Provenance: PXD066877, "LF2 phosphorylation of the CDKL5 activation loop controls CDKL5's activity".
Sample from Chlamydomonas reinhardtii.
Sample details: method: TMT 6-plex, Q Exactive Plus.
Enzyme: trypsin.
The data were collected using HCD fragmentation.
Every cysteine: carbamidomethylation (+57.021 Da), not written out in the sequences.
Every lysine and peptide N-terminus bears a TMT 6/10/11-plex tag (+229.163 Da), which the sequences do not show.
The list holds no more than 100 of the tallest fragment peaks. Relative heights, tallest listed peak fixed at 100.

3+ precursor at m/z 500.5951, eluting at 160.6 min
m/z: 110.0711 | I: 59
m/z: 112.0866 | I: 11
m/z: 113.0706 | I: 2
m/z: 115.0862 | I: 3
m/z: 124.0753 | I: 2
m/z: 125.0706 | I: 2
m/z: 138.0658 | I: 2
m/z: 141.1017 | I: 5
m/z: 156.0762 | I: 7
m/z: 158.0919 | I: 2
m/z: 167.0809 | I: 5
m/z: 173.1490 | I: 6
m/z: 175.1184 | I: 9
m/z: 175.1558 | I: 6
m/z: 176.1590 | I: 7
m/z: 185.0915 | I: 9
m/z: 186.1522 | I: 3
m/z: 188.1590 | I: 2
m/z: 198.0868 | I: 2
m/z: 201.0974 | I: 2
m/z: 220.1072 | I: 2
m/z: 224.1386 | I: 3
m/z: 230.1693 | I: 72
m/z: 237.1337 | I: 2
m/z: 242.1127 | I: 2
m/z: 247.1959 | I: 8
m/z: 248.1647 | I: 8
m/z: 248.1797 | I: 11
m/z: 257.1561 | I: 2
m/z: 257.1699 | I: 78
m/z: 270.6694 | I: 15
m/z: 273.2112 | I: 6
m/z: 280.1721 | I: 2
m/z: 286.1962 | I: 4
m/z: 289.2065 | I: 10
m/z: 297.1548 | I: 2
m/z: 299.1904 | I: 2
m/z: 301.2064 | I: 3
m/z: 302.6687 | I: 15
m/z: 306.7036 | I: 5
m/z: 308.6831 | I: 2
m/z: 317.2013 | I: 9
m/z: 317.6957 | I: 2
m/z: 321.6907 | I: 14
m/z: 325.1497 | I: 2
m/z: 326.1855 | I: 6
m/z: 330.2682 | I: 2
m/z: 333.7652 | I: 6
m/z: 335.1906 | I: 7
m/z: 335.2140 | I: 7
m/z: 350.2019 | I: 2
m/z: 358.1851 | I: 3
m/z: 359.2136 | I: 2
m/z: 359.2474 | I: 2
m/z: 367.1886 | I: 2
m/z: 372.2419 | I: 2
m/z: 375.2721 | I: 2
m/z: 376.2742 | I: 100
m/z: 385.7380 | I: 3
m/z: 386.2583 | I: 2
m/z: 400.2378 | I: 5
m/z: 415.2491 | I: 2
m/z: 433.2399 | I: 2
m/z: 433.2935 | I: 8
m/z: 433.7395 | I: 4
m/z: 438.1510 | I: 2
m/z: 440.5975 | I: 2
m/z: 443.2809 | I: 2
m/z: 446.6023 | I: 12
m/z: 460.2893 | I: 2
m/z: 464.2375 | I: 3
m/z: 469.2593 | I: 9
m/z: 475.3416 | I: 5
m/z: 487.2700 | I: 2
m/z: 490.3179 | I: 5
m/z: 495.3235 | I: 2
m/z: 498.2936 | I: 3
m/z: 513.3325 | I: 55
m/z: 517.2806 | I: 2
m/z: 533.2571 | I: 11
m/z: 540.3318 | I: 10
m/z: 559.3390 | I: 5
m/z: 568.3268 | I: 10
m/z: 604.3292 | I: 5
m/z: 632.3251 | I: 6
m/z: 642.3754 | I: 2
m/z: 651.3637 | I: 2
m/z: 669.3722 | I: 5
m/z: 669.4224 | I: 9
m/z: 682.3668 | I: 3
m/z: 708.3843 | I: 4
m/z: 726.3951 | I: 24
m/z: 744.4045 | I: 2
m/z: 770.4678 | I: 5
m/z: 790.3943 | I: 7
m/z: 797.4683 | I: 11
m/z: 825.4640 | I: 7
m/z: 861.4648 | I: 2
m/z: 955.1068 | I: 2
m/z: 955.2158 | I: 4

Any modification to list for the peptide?
Yes, it bears oxidation on M2 and phosphorylation on S3.

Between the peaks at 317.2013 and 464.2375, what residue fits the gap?
Spacing 147.0362 -> methionine (M) with oxidation, residue mass 147.0354.

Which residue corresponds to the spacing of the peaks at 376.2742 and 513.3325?
Spacing 137.0583 -> histidine (H), residue mass 137.0589.

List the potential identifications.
{"SM(+15.99)S(+79.97)VTGVHK": "98%"}

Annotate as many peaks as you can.
110.07,Imm-H
230.17,intact tag
237.13,internal VH
257.17,y2(2+)
289.21,a1
306.70,y3(2+)
317.20,b1
335.21,y4(2+)
359.25,y1-NH3
376.27,y1
385.74,y5(2+)
400.24,b2-CH4SO
464.24,b2
495.32,y2-H2O
513.33,y2
533.26,b3-H3PO4
632.33,b4-H3PO4
669.42,y4
770.47,y5
790.39,b6-H3PO4